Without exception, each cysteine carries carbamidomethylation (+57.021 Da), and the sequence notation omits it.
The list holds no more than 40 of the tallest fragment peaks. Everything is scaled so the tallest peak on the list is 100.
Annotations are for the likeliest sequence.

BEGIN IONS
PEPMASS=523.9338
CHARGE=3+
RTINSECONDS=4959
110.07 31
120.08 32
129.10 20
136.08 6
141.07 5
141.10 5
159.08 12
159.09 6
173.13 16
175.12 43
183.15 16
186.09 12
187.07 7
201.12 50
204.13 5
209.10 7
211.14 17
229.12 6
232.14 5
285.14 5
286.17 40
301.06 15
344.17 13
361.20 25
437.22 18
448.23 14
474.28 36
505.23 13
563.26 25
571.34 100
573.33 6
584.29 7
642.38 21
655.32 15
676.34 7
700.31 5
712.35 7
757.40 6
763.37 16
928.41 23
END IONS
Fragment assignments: 175.12 (y1 +R), 361.20 (y2 +W), 474.28 (y3 +L), 571.34 (y4 +P), 286.17 (y4++), 642.38 (y5 +A), 757.40 (y6 +D), 229.12 (b2 +DL), 437.22 (b4 +AH), 584.29 (b5 +F), 655.32 (b6 +A), 712.35 (b7 +G), 928.41 (b9 +TD), 344.17 (y2-NH3), 201.12 (a2), 141.07 (internal-GT-H2O), 159.08 (internal-GT), 183.15 (internal-PL-CO), 187.07 (internal-DA), 209.10 (internal-AH), 211.14 (internal-PL), 285.14 (internal-HF), 110.07 (imm H), 120.08 (imm F), 159.09 (imm W)
Best hit: DLAHFAGTDAPLWR - 0.99
Modifications: none
Explained intensity: 76%
Bonds covered: 11 of 13
From protein: FAD linked oxidase domain protein (Pden_4398, A1BAB8)
Residues: 271-284
Taxon: Paracoccus denitrificans
Neutral mass: 1568.780 Da
Probable second peptide in the scan: GQLKPLGLSIDWSR (3+), giving 186.09 (b2), 448.23 (y3), 563.26 (y4), 676.34 (y5), 763.37 (y6)

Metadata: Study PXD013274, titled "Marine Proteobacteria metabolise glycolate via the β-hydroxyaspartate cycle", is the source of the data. The sample derives from Paracoccus denitrificans PD1222. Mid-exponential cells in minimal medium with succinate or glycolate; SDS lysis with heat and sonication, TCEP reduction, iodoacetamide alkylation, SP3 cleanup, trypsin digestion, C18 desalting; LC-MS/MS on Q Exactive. Sample conditions: strain: PD1222; material: cells; time: mid-exponential phase; extract: SDS lysate, tryptic peptides (SP3). Proteins were cut into peptides with trypsin. Source instrument: Q Exactive.